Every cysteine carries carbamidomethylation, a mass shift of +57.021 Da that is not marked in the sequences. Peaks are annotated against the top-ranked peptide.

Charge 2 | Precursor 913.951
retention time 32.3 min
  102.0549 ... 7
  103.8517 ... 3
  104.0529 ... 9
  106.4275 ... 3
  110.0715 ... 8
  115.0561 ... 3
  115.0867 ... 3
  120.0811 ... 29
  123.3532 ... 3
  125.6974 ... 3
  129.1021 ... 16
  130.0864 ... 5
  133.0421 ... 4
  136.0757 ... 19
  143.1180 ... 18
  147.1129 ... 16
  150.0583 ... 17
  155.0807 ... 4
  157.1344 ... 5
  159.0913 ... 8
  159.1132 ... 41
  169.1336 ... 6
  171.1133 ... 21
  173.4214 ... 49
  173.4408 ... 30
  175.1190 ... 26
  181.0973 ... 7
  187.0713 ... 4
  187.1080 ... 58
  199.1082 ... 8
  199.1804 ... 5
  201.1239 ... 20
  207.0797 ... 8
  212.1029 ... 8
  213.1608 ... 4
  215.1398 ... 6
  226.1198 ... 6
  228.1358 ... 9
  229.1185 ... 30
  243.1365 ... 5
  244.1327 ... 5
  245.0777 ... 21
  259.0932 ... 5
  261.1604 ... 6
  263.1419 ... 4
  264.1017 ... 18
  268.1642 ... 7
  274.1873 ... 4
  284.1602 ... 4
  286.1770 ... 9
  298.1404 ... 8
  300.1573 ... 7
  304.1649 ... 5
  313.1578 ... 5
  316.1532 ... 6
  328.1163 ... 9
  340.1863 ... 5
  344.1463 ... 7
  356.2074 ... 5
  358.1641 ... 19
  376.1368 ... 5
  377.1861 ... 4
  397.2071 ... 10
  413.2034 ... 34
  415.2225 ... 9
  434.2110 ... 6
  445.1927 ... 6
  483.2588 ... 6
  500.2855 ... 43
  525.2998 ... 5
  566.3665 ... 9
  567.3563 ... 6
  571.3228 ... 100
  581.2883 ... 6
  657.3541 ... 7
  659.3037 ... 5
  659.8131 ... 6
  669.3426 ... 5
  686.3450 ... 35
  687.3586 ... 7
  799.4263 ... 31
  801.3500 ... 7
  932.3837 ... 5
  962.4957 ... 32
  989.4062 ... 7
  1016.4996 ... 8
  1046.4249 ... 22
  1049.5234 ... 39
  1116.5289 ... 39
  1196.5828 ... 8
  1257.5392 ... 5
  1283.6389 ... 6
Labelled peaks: 175.1190: y(1) | 304.1649: y(2) | 500.2855: y(4) | 571.3228: y(5) | 686.3450: y(6) | 799.4263: y(7) | 962.4957: y(8) | 1049.5234: y(9) | 1196.5828: y(10) | 1283.6389: y(11) | 187.1080: b(2) | 286.1770: b(3) | 415.2225: b(4) | 483.2588: y(4)-NH3 | 268.1642: b(3)-H2O | 397.2071: b(4)-H2O | 159.1132: a(2) | 187.0713: internal DA | 201.1239: internal VE-CO | 229.1185: internal VE | 259.0932: internal EE | 300.1573: internal LDA | 358.1641: internal VEE | 445.1927: internal VEES | 102.0549: imm. E | 120.0811: imm. F | 136.0757: imm. Y
Best candidate: SVVEESFSYLDAPVER 99%
Calculated mass: 1825.8734 Da; Explained intensity: 50%; Precursor neutral mass: 1825.887 Da; Peptide ends: one end was not made by the enzyme; Stretches of unproven order: S1-V2, P13-V14

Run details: Organism(s): Arabidopsis thaliana. Sample details: strain: T87 cell line; material: cultured cells; genotype: stably expressing 3xFLAG-10xHis-NRPE1 and GFP; extract: anti-FLAG affinity purified Pol V complex; medium: JPL3 medium. The proteins had been digested by trypsin. Tandem mass spectra were obtained on Q Exactive by means of HCD fragmentation.